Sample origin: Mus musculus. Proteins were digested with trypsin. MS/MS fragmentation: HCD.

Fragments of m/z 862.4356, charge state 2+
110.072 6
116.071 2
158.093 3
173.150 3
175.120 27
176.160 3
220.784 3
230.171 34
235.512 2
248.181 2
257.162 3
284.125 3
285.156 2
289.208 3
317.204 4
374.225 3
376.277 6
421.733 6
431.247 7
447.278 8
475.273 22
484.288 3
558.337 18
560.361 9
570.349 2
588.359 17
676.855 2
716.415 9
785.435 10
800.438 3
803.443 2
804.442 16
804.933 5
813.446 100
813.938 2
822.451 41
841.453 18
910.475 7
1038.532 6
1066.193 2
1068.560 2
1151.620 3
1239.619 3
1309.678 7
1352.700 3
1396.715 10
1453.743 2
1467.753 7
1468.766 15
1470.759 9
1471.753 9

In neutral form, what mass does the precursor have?
1722.857 Da, from (m/z − 1.00728) × 2.

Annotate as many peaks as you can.
y1 (175.120) | y5 (558.337) | y8 (841.453) | b1 (317.204) | b2 (374.225) | b3 (475.273) | b4 (588.359) | b5 (716.415) | y1-NH3 (158.093) | y2-NH3 (257.162) | y4-NH3 (484.288) | y9-H3PO4 (910.475) | y10-H3PO4 (1038.532) | y11-H3PO4 (1151.620) | y13-H3PO4 (1309.678) | b4-H2O (570.349) | b6-H3PO4 (785.435) | b9-H3PO4 (1068.560) | b11-H3PO4 (1239.619) | b12-H3PO4 (1352.700) | a1 (289.208) | a3 (447.278) | a4 (560.361) | prec-H3PO4(2+) (813.446) | int GPE (284.125) | int GNL (285.156) | intact tag (230.171)

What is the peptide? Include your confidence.
[+229.1629]-SGTIQS[+79.9663]GPEGNLVR - very high, 99%

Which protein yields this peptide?
Volume-regulated anion channel subunit LRRC8C (Lrrc8c, Q8R502), residues 196 to 209.

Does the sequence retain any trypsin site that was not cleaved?
There are none.